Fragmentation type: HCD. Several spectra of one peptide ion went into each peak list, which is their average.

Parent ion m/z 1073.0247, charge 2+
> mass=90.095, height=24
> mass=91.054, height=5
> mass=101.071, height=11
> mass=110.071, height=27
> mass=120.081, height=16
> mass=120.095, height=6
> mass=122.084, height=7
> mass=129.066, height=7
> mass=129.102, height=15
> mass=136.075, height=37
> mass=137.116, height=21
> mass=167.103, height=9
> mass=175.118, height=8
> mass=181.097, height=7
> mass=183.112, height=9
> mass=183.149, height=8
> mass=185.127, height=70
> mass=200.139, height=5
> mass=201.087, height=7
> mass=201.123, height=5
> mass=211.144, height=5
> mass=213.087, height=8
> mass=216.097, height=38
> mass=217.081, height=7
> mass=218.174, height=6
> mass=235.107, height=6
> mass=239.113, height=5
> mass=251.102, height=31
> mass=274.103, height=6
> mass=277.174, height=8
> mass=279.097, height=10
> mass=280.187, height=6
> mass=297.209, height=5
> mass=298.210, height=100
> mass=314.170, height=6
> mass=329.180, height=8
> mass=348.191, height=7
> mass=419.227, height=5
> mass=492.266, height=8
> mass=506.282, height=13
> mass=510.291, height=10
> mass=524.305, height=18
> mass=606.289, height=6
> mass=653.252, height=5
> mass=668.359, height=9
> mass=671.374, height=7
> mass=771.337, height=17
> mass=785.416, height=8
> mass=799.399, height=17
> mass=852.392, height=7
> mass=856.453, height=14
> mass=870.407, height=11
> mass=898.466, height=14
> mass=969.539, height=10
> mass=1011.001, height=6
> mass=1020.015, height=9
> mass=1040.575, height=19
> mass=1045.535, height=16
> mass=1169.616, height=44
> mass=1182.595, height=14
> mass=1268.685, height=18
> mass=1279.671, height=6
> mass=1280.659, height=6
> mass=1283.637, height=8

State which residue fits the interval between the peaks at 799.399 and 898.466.
Difference 99.067, in line with valine (V) (residue mass 99.068).

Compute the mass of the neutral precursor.
2144.035 Da, from (m/z − 1.00728) × 2.

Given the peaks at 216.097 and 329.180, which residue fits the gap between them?
The two peaks differ by 113.083; this matches leucine or isoleucine (L/I), residue mass 113.084.

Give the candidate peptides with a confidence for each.
TNLNYQQTHFVMSAPDIR(+10.01) [99%]

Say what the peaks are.
101.071 -> Imm-Q, 110.071 -> Imm-H, 120.081 -> Imm-F, 136.075 -> Imm-Y, 185.127 -> y1+, 213.087 -> internal-PD, 216.097 -> b2+, 239.113 -> internal-TH, 298.210 -> y2+, 329.180 -> b3+, 510.291 -> y4+, 606.289 -> b5+, 668.359 -> y6+, 799.399 -> y7+, 898.466 -> y8+, 1045.535 -> y9+, 1182.595 -> y10+, 1283.637 -> y11+

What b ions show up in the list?
b2, b3 and b5.